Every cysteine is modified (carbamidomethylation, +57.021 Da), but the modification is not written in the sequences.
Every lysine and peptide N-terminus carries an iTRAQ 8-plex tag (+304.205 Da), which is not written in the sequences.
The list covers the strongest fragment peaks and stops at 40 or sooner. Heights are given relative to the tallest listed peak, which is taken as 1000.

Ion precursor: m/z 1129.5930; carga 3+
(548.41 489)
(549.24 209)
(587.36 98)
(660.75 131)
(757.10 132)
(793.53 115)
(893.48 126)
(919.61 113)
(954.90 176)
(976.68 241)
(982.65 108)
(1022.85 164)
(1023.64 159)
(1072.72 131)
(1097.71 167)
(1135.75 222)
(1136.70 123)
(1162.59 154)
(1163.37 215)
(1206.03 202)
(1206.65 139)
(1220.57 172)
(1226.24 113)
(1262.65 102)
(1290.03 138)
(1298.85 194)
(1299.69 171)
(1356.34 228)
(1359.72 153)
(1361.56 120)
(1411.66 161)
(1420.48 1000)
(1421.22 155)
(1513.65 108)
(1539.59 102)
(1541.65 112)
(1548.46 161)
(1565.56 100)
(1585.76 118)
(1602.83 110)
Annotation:
y_2: 548.41
y_5: 919.61
y_6: 976.68
y_10: 1262.65
b_5: 893.48
b_6: 1022.85
b_7: 1135.75
b_8: 1298.85
b_18^2: 1162.59
b_23^2: 1420.48
y_9 or b_19^2: 1206.03
y_2 M+1: 549.24
b_7 M+1: 1136.70
b_8 M+1: 1299.69
Match: CESLVEIYSQLQQEIGAASGELEPK 0.90
Theoretical neutral mass: 3385.7537 Da | Error: +1.0 ppm | Bonds covered: 9 of 24 | Neutral mass: 3385.757 Da | Order taken from the database: C1-V5, S9-I15, G16-A18, E21-E23, P24-K25

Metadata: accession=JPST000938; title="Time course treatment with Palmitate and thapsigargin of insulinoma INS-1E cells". The origin of the sample is Rattus rattus. Recorded for this sample: material: INS-1E insulinoma cells; strain: INS-1E. The proteins underwent trypsin digestion. How were the spectra acquired? On LTQ Orbitrap Velos, using CID. MS2 resolution: low (0.5 m/z tolerance).